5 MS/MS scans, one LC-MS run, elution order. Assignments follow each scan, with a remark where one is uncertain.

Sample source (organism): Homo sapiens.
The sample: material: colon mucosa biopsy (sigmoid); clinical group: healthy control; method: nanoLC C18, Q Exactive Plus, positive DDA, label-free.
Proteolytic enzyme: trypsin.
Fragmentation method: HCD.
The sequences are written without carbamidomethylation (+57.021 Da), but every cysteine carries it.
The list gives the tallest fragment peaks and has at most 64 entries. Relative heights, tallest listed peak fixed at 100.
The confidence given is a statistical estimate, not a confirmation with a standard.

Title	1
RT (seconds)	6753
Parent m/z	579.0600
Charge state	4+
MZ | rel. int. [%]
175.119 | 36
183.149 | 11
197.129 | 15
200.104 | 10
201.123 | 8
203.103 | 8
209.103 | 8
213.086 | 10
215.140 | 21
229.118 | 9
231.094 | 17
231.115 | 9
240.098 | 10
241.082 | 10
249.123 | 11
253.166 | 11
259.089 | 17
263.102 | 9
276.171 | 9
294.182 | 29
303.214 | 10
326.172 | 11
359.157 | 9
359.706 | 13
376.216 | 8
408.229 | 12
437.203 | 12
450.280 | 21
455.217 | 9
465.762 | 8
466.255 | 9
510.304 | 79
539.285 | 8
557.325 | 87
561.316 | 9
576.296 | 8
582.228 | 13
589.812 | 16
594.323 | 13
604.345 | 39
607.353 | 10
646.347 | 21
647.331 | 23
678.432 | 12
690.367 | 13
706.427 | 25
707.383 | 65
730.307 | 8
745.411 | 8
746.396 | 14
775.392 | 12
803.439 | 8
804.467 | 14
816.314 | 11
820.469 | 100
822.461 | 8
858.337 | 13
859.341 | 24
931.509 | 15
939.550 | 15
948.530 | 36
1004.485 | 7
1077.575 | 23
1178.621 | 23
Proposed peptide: QKHAQAVEELTEQLEQFKR at M+1
Conf.: probable
Alternative assignments: none close
Theoretical neutral mass: 2311.1921 Da
Bonds covered: 10 of 18
Peaks accounted for:
y1	175.119
internal LT-H2O	197.129
internal AQ	200.104
internal VE-CO	201.123
internal HA	209.103
internal LT	215.140
internal VE	229.118
internal FK	276.171
y2	303.214
internal TEQ	359.157
b3-H2O	376.216
y3	450.280
y7-H2O 2+	465.762
y7-NH3 2+	466.255
y8 2+	539.285
y4-NH3	561.316
b5-NH3	576.296
y9 2+	589.812
y10 2+	646.347
b6-NH3	647.331
y5-NH3	690.367
y5	707.383
b7-H2O	745.411
b7-NH3	746.396
y12 2+	775.392
y6-NH3	803.439
y6	820.469
y7-NH3	931.509
y7	948.530
b9-NH3	1004.485
y8	1077.575
y9	1178.621

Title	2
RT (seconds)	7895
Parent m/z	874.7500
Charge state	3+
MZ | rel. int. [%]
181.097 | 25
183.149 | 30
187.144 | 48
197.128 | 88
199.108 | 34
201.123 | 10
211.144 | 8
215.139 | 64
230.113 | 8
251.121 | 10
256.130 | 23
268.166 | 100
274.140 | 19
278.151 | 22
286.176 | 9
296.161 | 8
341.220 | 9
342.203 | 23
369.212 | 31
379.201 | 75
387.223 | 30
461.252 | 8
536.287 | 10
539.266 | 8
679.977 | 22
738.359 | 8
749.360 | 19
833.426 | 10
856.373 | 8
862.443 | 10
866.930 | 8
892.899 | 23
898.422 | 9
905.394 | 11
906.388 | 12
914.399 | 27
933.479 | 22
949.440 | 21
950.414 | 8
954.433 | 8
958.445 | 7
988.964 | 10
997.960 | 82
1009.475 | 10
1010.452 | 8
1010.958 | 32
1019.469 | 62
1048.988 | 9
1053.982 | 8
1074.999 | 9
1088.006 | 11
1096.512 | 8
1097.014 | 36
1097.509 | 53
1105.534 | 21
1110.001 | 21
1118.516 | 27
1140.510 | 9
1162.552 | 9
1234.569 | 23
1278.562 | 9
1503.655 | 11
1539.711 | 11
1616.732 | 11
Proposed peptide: LTATPTPLGGMTGFHMQ[Deamidated]TEDRTMK
Conf.: favoured
Alternative assignments: LTATPTPLGGMTGFHMQTEDR[Deamidated]TMK, outside chance
Too few site-determining ions to place the modification firmly.
Peaks accounted for under the best match:
y3-H2O 2+	181.097
internal PL-CO	183.149
a2	187.144
b2-H2O	197.128
internal TP	199.108
internal PL	211.144
b2	215.139
internal TAT-H2O	256.130
b3-H2O	268.166
internal TAT	274.140
y2	278.151
b3	286.176
internal PTP	296.161
b4-H2O	369.212
y3	379.201
b4	387.223
y16-H2O 2+	905.394
y16 2+	914.399
y8	1009.475
y18-H2O 2+	1010.452
y18-NH3 2+	1010.958
y18 2+	1019.469
y20-NH3 2+	1110.001
y20 2+	1118.516
y9	1140.510

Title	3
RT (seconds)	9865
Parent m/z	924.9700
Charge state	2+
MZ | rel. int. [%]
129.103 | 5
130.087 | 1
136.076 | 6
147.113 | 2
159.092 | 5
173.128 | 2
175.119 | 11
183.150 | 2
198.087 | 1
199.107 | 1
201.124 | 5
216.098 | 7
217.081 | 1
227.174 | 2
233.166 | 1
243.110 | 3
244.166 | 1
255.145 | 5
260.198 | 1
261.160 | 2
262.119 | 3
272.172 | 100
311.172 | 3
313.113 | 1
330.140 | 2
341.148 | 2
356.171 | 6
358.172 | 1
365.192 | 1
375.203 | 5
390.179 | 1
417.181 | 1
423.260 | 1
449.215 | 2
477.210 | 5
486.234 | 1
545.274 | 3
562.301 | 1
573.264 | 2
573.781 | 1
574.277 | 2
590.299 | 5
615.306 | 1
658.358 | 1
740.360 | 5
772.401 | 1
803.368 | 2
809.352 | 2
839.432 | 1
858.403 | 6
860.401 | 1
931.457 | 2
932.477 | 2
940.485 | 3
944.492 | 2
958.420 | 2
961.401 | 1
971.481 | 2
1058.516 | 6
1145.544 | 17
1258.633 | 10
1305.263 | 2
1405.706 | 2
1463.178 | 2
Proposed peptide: ISQNFLSSINEDIDPR at M+1
Conf.: probable
Alternative assignments: none close
Theoretical neutral mass: 1846.9061 Da
Bonds covered: 10 of 15
Peaks accounted for:
a2	173.128
y1	175.119
internal SQ-H2O	198.087
b2	201.124
internal SQ	216.098
internal FL-CO	233.166
internal QN	243.110
y2-NH3	255.145
internal FL	261.160
internal NF	262.119
y2	272.172
b3-H2O	311.172
internal SQN	330.140
internal NFL	375.203
internal QNF	390.179
internal SQNF	477.210
a5	562.301
b5-NH3	573.264
b5	590.299
y5	615.306
b7-H2O	772.401
y7	858.403
y8	971.481
y9	1058.516
y10	1145.544
y11	1258.633
y12	1405.706

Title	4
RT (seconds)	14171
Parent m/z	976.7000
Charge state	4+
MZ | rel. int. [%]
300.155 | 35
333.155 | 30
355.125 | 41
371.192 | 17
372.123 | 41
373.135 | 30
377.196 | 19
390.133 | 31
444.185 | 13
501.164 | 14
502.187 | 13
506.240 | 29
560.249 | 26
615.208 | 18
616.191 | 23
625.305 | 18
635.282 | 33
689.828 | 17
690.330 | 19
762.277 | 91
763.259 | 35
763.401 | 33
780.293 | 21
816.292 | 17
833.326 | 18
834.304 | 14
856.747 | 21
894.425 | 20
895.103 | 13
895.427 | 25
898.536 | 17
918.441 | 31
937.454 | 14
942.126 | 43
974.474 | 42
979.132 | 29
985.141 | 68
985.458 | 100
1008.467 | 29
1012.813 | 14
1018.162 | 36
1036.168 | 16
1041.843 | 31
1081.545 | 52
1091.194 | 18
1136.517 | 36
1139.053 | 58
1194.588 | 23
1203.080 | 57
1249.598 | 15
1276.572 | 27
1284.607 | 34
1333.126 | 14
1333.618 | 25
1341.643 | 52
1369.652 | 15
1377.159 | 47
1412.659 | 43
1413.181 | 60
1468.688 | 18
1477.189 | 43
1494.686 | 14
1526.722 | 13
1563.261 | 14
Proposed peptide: EMEENFAVEAANYQDTIGRLQDEIQNMKEEMAR at M+1
Conf.: probable
Alternative assignments: none close
Theoretical neutral mass: 3901.7557 Da
Bonds covered: 20 of 32
Peaks accounted for:
internal AVE	300.155
internal NFA	333.155
internal EEN-H2O	355.125
internal EIQ	371.192
b3-H2O	372.123
internal EEN	373.135
y3	377.196
b3	390.133
b4-H2O	501.164
y4	506.240
y9-NH3 2+	560.249
b5-H2O	615.208
b5-NH3	616.191
y10 2+	625.305
y5	635.282
y11 2+	689.828
y11 2+ isotope	690.330
b6-H2O	762.277
b6-NH3	763.259
b6	780.293
b7-H2O	833.326
b7-NH3	834.304
y21 3+	856.747
y7	894.425
y7 isotope	895.427
y23 3+	918.441
y15-NH3 2+	937.454
y24 3+	942.126
y16 2+	974.474
y25 3+	985.141
y8	1008.467
y26 3+	1018.162
y27 3+	1041.843
y18 2+	1081.545
y9	1136.517
y19 2+	1139.053
y20-NH3 2+	1194.588
y20 2+	1203.080
y10	1249.598
y21 2+	1284.607
y22-NH3 2+	1333.126
y22-NH3 2+ isotope	1333.618
y22 2+	1341.643
y23 2+	1377.159
y24 2+	1412.659
y25-NH3 2+	1468.688
y25 2+	1477.189
y26 2+	1526.722

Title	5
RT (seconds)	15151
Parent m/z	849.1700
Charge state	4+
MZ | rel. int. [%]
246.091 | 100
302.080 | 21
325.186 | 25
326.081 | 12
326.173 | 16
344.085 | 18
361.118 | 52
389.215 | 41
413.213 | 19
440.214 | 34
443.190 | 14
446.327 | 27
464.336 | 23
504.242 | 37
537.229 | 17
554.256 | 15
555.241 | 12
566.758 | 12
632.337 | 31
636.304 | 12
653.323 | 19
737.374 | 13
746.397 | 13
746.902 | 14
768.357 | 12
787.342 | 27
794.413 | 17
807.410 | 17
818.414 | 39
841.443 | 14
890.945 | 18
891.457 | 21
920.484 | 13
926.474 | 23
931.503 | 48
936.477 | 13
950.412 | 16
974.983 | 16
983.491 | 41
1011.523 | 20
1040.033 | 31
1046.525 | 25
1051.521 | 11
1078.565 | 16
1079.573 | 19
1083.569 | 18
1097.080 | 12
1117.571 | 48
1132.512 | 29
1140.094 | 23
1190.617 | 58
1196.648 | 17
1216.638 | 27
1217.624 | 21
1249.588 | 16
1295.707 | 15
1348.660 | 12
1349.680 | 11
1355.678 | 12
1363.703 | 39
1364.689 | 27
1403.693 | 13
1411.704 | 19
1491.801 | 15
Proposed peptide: NMDPLNDNVTSLLNASSDKFVADLWKDVDR at M+1
Conf.: probable
Alternative assignments: none close
Theoretical neutral mass: 3391.6354 Da
Bonds covered: 19 of 29
Peaks accounted for:
b2	246.091
internal PLN	325.186
internal DPL	326.173
b3-NH3	344.085
b3	361.118
y3	389.215
internal DPLN	440.214
internal NDNV	443.190
y4	504.242
internal PLNDN	554.256
y5	632.337
internal PLNDNV	653.323
y12 2+	746.397
y12 2+ isotope	746.902
y6	818.414
y15 2+	890.945
y16 2+	926.474
y7	931.503
y17-NH3 2+	974.983
y17 2+	983.491
y27 3+	1011.523
y18 2+	1040.033
y8	1046.525
y9	1117.571
y20 2+	1140.094
y21 2+	1190.617
y10	1216.638
y11	1363.703
y25 2+	1411.704
y12	1491.801